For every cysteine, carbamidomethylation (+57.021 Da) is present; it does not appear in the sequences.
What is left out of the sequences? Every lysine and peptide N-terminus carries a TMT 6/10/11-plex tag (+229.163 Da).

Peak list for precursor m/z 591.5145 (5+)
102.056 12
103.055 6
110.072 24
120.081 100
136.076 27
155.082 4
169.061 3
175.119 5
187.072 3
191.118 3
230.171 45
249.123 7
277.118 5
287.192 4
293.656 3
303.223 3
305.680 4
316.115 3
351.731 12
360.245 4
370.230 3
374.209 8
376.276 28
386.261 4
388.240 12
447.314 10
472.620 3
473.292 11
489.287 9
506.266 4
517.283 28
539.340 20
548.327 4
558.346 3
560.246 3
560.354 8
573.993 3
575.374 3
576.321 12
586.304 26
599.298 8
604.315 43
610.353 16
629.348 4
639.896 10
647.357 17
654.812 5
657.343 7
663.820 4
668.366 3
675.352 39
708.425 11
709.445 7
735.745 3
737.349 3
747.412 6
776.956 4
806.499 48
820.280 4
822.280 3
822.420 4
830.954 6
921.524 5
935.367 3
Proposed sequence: GTESAFEGEYTHHKDPGIYK (confident)
Modified residues: only the fixed ones
Calculated monoisotopic mass: 2952.5226 Da
Mass error: +4.6 ppm
Bonds covered: 15 of 19
Order not shown by the fragments: G8-T11, G17-I18
Annotated peaks: 376.276 (y1), 539.340 (y2), 709.445 (y4), 806.499 (y5), 921.524 (y6), 639.896 (y7^2+), 708.425 (y8^2+), 472.620 (y8^3+), 776.956 (y9^2+), 668.366 (y13^3+), 287.192 (b1), 388.240 (b2), 517.283 (b3), 604.315 (b4), 675.352 (b5), 822.420 (b6), 370.230 (b2-18), 586.304 (b4-18), 657.343 (b5-18), 360.245 (a2), 489.287 (a3), 576.321 (a4), 647.357 (a5), 155.082 (int PG), 169.061 (int EG-18), 187.072 (int EG), 249.123 (int FE-28), 277.118 (int FE), 316.115 (int EGE), 473.292 (int KD), 610.353 (int HKD), 747.412 (int HHKD), 102.056 (imm(E)), 110.072 (imm(H)), 120.081 (imm(F)), 136.076 (imm(Y)), 230.171 (tag ion)

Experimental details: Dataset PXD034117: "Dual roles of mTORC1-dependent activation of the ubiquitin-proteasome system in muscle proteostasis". Species: Mus musculus. Sample conditions: material: skeletal muscle. Proteins were digested with trypsin. Instrument = Q Exactive HF.